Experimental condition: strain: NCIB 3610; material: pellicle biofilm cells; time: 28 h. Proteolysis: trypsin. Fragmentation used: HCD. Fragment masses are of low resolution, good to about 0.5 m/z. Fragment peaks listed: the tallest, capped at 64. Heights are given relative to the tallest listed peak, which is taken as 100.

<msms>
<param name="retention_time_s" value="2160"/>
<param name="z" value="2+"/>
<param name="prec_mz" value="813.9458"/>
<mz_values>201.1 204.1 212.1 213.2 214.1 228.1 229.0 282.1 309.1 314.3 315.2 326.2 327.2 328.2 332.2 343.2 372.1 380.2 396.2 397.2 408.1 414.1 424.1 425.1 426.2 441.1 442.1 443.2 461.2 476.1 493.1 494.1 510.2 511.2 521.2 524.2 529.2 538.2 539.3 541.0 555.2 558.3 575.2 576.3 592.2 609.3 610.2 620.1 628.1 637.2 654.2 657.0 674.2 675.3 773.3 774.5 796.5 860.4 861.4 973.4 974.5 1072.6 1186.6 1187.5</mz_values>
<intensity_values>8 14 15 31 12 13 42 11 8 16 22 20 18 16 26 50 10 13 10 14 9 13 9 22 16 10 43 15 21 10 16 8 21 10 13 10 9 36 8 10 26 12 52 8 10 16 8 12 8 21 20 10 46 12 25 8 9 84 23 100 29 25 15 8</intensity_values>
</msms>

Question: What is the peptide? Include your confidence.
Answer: VINNNVISVVNEQGK
Assignment confidence: confident, 99%

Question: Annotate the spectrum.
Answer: 204.1 = y2 +GK | 332.2 = y3 +Q | 461.2 = y4 +E | 575.2 = y5 +N | 674.2 = y6 +V | 773.3 = y7 +V | 860.4 = y8 +S | 973.4 = y9 +I | 1072.6 = y10 +V | 1186.6 = y11 +N | 213.2 = b2 +VI | 441.1 = b4 +NN | 555.2 = b5 +N | 654.2 = b6 +V | 315.2 = y3-17 | 309.1 = b3-18 | 424.1 = b4-17 | 538.2 = b5-17 | 637.2 = b6-17 | 539.3 = b5-17 isotope | 576.3 = y5 isotope | 675.3 = y6 isotope | 774.5 = y7 isotope | 861.4 = y8 isotope | 974.5 = y9 isotope | 1187.5 = y11 isotope

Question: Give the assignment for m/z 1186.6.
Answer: m/z 1186.6 = y11; the last 11 residues (NVISVVNEQGK), charge 1+.

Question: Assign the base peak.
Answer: That peak, m/z 973.4, is y9: the last 9 residues (ISVVNEQGK), charge 1+.

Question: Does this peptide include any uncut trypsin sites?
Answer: The peptide contains none.